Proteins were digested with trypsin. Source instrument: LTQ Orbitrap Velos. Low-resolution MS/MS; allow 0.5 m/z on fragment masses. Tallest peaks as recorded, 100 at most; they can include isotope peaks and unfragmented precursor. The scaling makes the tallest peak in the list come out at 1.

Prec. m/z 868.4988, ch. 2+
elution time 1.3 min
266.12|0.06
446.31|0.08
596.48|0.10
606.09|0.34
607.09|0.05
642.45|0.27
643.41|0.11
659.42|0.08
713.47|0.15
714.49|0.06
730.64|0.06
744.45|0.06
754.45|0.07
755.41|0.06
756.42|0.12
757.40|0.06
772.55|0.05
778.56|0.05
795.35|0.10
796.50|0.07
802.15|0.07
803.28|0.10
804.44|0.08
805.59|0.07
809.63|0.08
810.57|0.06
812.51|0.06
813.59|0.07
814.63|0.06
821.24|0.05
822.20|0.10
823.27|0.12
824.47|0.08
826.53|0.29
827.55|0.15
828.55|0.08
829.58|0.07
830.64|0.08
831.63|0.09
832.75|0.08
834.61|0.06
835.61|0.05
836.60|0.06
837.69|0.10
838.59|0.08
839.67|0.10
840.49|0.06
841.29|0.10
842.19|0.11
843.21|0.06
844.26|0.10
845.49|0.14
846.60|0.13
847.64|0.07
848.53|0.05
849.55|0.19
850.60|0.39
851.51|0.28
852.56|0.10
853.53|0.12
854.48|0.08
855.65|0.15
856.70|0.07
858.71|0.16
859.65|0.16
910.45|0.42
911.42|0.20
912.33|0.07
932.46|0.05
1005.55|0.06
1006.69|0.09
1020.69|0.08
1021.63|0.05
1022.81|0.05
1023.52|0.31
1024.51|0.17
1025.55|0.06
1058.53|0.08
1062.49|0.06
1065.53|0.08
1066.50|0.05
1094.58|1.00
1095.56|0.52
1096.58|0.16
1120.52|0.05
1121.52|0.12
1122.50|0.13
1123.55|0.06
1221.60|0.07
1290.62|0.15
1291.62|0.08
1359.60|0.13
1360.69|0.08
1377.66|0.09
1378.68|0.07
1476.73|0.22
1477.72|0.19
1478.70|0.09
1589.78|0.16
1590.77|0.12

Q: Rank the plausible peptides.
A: {"[Gln->pyro-Glu]-QLVSDRIDIAPVSVIK": "very strong"}

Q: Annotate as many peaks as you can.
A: 1094.58 is b10, 1095.56 is b10 M+1, 910.45 is b8, 606.09 is y11 2+, 1023.52 is b9, 826.53 is y8, 642.45 is y6, 1476.73 is b14, 911.42 is b8 M+1, 1477.72 is b14 M+1, 1024.51 is b9 M+1, 1589.78 is b15, 713.47 is y7, 827.55 is y8 M+1, 1290.62 is b12, 1590.77 is b15 M+1, 756.42 is y14 2+, 643.41 is y6 M+1, 596.48 is b11 2+, 795.35 is b7, 1377.66 is b13, 1291.62 is b12 M+1, 446.31 is y4, 1378.68 is b13 M+1, 714.49 is y7 M+1, 1005.55 is b9-H2O

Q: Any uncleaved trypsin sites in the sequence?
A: Total missed: 1 (after R6).

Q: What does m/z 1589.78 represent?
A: The m/z 1589.78 peak is b15, meaning the first 15 residues (QLVSDRIDIAPVSVI), charge 1+.

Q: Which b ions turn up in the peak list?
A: b7, b8, b9, b10, b11, b12, b13, b14 and b15.